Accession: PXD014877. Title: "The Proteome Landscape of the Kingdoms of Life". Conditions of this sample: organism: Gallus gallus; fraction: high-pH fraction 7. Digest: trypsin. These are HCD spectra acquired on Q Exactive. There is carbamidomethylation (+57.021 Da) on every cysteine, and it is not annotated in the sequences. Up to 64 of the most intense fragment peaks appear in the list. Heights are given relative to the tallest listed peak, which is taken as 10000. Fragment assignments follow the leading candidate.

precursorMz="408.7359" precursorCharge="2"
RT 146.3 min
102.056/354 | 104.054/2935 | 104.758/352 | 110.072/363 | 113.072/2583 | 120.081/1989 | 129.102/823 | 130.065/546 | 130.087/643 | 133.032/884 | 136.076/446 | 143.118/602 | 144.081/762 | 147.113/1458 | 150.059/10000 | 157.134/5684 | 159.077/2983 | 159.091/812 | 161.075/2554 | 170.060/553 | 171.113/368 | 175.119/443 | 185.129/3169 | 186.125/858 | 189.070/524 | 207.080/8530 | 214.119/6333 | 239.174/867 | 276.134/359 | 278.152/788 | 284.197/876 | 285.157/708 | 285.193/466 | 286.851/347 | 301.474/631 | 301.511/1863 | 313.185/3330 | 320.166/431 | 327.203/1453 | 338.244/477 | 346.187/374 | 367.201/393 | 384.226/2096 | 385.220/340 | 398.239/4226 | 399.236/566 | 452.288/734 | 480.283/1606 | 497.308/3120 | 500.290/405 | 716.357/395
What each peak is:
Imm-M: 104.054
internal IG-CO: 143.118
y_1: 150.059
a_2: 157.134
internal IG: 171.113
b_2: 185.129
internal VN-CO: 186.125
y_2-H2O: 189.070
y_2: 207.080
internal VN: 214.119
b_3: 284.197
internal VNV: 313.185
y_3: 320.166
internal IVN: 327.203
internal NVIG: 384.226
b_4: 398.239
b_5-NH3: 480.283
b_5: 497.308
Sequence: AIVNVIGM - confident, 99%
Modified residues: none; Molecular formula: C36H65N9O10S; Monoisotopic mass: 815.4575 Da; Error: -0.3 ppm; Explained intensity: 67%